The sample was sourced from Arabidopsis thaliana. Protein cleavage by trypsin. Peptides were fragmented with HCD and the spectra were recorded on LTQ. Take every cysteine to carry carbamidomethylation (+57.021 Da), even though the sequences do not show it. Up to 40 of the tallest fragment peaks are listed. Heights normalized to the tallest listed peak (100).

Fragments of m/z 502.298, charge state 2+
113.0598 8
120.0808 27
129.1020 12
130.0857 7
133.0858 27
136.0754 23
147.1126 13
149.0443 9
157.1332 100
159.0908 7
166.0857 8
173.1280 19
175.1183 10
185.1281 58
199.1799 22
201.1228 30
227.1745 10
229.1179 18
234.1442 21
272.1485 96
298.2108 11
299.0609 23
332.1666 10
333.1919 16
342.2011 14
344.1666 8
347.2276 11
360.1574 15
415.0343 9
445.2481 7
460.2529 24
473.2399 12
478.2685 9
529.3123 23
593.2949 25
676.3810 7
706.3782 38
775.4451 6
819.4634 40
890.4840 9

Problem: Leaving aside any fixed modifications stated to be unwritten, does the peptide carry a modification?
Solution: No.

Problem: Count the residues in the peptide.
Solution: 9 residues.

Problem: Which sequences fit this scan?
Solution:
1. ALLLDMISK 0.99

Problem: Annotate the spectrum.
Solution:
* 147.11 = y1
* 234.14 = y2
* 347.23 = y3
* 478.27 = y4
* 593.29 = y5
* 706.38 = y6
* 819.46 = y7
* 185.13 = b2
* 298.21 = b3
* 129.10 = y1-H2O
* 130.09 = y1-NH3
* 460.25 = y4-H2O
* 157.13 = a2
* 173.13 = IS-CO internal
* 199.18 = LL-CO internal
* 201.12 = IS internal
* 227.17 = LL internal
* 229.12 = LD internal
* 342.20 = LLD internal
* 360.16 = LDM internal
* 473.24 = LLDM internal